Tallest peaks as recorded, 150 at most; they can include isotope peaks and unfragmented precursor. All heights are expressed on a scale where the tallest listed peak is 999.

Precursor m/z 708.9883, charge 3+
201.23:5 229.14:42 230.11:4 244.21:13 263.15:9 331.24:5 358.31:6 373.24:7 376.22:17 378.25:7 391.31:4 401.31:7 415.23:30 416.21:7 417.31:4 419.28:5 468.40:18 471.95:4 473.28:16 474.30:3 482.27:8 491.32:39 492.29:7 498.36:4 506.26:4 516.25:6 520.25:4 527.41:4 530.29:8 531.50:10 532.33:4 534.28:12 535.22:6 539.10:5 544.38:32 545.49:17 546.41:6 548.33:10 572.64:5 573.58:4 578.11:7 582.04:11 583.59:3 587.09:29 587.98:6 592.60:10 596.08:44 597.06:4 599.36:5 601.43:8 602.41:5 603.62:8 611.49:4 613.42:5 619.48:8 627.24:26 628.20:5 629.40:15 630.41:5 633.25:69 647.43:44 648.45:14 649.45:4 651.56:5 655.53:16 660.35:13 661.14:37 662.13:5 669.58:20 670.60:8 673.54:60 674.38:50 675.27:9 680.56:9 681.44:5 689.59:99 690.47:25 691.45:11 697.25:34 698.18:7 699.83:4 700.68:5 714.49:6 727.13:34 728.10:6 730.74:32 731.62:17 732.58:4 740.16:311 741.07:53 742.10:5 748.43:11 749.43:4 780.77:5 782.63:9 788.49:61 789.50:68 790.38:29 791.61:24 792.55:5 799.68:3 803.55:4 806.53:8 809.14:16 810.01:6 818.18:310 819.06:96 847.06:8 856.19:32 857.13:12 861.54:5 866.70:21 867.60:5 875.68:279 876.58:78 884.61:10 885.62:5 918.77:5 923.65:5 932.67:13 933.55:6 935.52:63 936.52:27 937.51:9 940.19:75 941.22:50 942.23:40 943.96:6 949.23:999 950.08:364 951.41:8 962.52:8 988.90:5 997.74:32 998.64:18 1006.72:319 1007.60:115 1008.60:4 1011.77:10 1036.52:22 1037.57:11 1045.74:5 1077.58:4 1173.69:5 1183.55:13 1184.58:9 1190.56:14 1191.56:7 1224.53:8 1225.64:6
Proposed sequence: IDFDGVTGHFTFDEEGNPK - 99%
PTMs: none
Formula: C95H133N23O33
Theoretical neutral mass: 2123.9436 Da
Precursor mass error: -0.3 ppm
Intensity explained: 62%
Cleavages seen: 12 of 18
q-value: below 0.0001
Fragment matches:
y4	415.23
y5	544.38
y6	673.54
y7	788.49
y8	935.52
y9	1036.52
y12^2	689.59
y13^2	740.16
y14^2	789.50
y15^2	818.18
y17^2	949.23
y17^3	633.25
y18^2	1006.72
b2	229.14
b4	491.32
b6	647.43
b11^2	596.08
b13^2	727.13
b15^2	856.19
y17-H2O^2	940.19
y16^2 or b16-H2O^2	875.68
y4 isotope	416.21
b4 isotope	492.29
b6 isotope	648.45
y8 isotope	936.52
y9 isotope	1037.57

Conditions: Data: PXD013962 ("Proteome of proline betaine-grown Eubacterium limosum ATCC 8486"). Species sampled: Eubacterium limosum. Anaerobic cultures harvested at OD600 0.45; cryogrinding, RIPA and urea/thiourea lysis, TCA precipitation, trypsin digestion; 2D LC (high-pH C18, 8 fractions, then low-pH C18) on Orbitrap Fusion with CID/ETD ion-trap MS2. Recorded for this sample: strain: ATCC 8486; material: cells; medium: defined medium with 50 mM proline betaine; treatment: growth substrate proline betaine. For digestion, trypsin was used. Mass spectrometer: Orbitrap Fusion. Fragment masses are of low resolution, good to about 0.5 m/z.